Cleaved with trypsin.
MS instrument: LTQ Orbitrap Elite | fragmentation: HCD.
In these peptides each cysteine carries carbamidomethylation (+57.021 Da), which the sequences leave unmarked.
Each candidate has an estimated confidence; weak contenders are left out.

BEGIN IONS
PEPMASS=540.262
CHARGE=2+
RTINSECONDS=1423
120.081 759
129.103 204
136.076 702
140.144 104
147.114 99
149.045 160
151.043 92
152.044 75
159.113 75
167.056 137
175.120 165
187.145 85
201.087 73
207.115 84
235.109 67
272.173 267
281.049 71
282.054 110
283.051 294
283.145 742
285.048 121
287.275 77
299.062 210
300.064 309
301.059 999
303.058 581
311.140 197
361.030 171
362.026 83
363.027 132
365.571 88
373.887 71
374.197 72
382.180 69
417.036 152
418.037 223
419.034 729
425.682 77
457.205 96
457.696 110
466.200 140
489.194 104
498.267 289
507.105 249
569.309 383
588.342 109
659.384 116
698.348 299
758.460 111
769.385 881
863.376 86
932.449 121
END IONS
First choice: FYAEAPEPR
Reliability: near certain
Lower-ranked matches: none
PTMs: none
Explained intensity: 43%
Bonds covered: 7 of 8
Neutral mass: 1078.509 Da
Stretches of unproven order: P6-E7
Labelled peaks:
| m/z | ion |
|---|---|
| 120.081 | F immonium |
| 136.076 | Y immonium |
| 175.120 | y(1) |
| 201.087 | AE internal |
| 207.115 | YA-CO internal |
| 235.109 | YA internal |
| 272.173 | y(2) |
| 283.145 | a(2) |
| 311.140 | b(2) |
| 382.180 | b(3) |
| 498.267 | y(4) |
| 569.309 | y(5) |
| 698.348 | y(6) |
| 769.385 | y(7) |
| 932.449 | y(8) |